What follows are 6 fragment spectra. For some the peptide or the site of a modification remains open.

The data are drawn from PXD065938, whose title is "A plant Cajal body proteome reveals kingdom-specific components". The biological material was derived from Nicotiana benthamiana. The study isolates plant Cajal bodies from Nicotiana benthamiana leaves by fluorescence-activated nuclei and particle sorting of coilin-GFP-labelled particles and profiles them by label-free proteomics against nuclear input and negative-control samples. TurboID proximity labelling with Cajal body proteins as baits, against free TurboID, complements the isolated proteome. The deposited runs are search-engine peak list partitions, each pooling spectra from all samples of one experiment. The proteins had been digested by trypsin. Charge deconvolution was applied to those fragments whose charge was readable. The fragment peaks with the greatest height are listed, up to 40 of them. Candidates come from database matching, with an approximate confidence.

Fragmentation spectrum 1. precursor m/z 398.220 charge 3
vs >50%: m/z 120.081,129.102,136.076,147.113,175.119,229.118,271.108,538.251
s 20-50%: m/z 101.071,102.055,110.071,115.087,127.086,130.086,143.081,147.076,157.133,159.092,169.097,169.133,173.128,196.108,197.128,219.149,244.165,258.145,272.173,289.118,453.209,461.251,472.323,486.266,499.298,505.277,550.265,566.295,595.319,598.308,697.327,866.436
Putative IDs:
1) SHLDIQVQPR, probability 0.85
2) another sequence or form, probability 0.15
Modifications: none | Residues whose order the peaks leave open: S1-D4, V7-Q8
Marked peaks:
  175.119 y1 +R
  272.173 y2 +P
  499.298 y4 +VQ
  453.209 b4
  566.295 b5 +I
  101.071 immonium Q
  110.071 immonium H

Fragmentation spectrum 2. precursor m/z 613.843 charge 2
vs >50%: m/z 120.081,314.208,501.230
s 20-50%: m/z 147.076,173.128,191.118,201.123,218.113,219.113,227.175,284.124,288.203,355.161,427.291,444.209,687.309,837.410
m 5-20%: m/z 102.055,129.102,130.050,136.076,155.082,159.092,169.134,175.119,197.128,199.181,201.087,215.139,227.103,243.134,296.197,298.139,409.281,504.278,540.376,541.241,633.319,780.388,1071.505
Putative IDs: none found

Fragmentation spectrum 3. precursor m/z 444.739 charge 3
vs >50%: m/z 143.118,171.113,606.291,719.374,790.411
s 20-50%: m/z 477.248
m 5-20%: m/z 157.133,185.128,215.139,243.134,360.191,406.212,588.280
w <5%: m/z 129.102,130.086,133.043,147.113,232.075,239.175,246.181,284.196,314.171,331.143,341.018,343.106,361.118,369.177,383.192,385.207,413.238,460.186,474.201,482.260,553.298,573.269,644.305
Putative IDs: not identified

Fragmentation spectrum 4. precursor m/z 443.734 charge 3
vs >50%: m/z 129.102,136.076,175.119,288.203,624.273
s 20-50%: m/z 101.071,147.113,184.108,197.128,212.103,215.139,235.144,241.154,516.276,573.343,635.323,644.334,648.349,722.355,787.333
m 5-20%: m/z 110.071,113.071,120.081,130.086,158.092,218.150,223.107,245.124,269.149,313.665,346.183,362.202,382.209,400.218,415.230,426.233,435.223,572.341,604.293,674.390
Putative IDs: unassigned

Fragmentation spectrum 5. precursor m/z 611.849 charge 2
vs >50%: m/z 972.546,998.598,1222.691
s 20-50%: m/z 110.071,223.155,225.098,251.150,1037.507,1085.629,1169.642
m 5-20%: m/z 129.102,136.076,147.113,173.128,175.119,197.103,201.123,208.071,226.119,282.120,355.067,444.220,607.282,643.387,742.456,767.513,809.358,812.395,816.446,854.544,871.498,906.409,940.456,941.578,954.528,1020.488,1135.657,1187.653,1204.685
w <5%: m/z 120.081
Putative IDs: no confident match

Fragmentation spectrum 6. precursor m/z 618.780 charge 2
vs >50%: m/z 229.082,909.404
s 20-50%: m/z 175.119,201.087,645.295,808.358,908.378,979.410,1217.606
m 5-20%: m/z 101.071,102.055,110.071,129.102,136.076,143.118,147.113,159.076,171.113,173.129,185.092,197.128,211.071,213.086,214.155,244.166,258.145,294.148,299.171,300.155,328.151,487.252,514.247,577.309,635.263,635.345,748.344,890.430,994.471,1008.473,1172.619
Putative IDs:
1) SAVAC(cam)LSEEDR, probability 0.98
Modifications: carbamidomethylation on C5 | Residues whose order the peaks leave open: S1-A2, S7-D10
Marked peaks:
  175.119 y1 +R
  635.263 y5
  748.344 y6 +L
  908.378 y7 +C(cam)
  979.410 y8 +A
  159.076 b2 +SA
  258.145 b3 +V
  102.055 immonium E